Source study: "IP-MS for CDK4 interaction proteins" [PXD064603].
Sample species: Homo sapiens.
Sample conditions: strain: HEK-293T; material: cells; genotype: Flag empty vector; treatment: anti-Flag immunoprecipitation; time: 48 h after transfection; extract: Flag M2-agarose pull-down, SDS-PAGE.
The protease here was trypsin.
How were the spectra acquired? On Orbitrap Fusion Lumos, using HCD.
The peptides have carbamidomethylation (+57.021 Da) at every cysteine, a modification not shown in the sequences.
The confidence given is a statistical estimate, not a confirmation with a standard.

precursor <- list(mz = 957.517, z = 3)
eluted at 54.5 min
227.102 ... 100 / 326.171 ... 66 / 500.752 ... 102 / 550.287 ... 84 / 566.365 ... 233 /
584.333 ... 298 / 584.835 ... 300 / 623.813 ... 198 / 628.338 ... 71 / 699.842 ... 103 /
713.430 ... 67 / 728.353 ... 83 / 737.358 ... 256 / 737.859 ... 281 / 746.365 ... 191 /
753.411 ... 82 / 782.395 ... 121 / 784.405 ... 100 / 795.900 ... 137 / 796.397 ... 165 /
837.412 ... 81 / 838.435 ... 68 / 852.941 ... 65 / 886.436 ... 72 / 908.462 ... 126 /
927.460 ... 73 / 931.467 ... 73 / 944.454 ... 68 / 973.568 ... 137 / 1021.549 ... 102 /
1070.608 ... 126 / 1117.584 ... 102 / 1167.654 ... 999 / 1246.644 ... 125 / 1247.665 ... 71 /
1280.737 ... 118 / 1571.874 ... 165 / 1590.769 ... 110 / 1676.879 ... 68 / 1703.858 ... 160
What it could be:
- VRDHYIFSVESTGVLPPDVLVSEAIK	0.90
Theoretical neutral mass: 2869.5226 Da
Intensity explained: 68%
Species: Homo sapiens
Measured neutral mass: 2869.529 Da
Order not shown by the fragments: V1-I6, S8-V9, S11-G13, D18-K26
Peaks accounted for: {"y9+": 973.568, "y10+": 1070.608, "y11+": 1167.654, "y11++": 584.333, "y12+": 1280.737, "b6+": 784.405, "b7+": 931.467, "b9+": 1117.584, "b10+": 1246.644, "b10++": 623.813, "b13++": 746.365, "b14+": 1590.769, "b14++": 795.900, "b15+": 1703.858, "b8-H2O++": 500.752, "b9-H2O++": 550.287, "b13-H2O++": 737.358, "b13-NH3++": 737.859, "y11++ M+1": 584.835, "b14++ M+1": 796.397}